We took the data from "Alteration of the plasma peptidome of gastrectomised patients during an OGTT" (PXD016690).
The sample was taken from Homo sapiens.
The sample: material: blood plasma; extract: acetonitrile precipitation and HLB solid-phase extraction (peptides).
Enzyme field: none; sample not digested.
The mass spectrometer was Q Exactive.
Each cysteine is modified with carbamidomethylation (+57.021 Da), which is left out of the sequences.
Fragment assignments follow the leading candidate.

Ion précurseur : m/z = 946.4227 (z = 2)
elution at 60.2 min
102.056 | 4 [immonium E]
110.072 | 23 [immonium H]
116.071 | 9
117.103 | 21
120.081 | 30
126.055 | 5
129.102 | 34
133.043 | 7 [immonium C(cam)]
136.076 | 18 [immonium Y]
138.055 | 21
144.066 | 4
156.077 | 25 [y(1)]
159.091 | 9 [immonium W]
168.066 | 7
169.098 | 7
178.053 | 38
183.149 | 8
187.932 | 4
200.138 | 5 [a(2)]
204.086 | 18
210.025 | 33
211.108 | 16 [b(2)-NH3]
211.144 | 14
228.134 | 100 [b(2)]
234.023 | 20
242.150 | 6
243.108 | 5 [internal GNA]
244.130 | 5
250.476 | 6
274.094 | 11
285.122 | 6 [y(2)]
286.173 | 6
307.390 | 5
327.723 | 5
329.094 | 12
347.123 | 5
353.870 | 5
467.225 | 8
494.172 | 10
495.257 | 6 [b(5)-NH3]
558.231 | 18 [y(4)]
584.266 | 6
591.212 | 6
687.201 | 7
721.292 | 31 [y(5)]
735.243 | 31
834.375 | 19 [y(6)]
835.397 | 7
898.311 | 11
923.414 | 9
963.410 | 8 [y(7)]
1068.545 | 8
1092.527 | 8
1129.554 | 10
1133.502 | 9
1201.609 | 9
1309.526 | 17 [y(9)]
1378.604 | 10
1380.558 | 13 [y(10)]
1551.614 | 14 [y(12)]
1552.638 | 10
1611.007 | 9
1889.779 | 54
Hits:
#1 VQIGNACWELYCLEH 99%
Modifications: only the fixed ones
Chemical formula: C83H122N22O25S2
Monoisotopic mass: 1890.8393 Da
Error: -4.5 ppm
Bond coverage: 10 of 14
Neutral mass: 1890.831 Da
Order not shown by the fragments: V1-Q2, G4-N5, C7-W8, C12-L13